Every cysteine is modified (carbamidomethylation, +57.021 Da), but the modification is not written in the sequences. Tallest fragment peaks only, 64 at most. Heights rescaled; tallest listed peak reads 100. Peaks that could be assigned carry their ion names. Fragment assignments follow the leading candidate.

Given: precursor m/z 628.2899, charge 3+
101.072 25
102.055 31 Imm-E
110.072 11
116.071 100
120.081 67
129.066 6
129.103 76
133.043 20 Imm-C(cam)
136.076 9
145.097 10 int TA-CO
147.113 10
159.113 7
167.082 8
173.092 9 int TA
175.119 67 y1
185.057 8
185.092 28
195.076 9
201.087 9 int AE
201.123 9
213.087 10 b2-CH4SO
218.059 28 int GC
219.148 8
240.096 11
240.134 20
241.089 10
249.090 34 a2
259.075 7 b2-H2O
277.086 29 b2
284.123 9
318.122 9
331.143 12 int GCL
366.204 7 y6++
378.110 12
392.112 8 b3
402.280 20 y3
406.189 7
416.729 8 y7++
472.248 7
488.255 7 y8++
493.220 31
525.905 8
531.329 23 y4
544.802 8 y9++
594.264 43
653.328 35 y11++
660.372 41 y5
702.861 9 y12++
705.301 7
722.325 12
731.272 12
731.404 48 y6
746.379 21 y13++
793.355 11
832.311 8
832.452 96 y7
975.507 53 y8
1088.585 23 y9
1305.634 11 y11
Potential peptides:
1. M[Oxidation]EDSVGCLE[Methyl]TAEEVKR | fairly high
PTMs: oxidation on M1 and methylation on E9
Mass error: +1.6 ppm
Share of listed intensity explained: 53%
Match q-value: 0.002
Organism: Homo sapiens
Measured neutral mass: 1881.848 Da

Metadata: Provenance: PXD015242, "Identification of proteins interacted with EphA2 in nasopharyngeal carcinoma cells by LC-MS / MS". The biological source of the sample is Homo sapiens. Cleavage enzyme: trypsin. The peptide ions were fragmented by HCD; the mass spectrometer was Q Exactive.